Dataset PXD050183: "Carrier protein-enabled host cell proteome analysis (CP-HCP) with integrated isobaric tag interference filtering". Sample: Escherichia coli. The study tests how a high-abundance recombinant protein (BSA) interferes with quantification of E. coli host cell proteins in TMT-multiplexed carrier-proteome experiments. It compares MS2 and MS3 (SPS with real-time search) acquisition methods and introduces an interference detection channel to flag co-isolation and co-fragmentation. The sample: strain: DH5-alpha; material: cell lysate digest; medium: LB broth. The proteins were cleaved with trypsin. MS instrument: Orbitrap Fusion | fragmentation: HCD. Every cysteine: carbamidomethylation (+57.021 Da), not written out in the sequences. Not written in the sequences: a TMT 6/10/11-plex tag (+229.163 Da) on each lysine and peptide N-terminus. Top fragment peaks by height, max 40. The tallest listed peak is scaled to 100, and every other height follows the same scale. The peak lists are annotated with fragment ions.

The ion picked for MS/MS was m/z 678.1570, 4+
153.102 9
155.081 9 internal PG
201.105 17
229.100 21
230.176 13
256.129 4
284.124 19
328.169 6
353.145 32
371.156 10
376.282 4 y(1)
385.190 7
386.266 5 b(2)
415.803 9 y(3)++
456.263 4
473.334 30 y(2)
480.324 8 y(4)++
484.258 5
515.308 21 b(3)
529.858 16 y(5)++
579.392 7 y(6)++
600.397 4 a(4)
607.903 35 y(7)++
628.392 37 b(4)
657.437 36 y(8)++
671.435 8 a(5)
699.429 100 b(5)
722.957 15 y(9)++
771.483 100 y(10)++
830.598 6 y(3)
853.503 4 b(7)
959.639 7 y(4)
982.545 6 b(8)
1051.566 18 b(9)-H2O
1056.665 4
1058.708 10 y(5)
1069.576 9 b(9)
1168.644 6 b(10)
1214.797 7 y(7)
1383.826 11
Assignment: GVELAPGESVPMVGVVEKPK
Confidence: almost certain, 99%
Calculated monoisotopic mass: 2708.5755 Da
Precursor error: +8.6 ppm
Explained intensity: 76%
Backbone bonds with an ion: 17 of 19
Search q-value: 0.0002
Protein match: UTP--glucose-1-phosphate uridylyltransferase (galU, P0AEP5)
Residues: 185-204
Species: Escherichia coli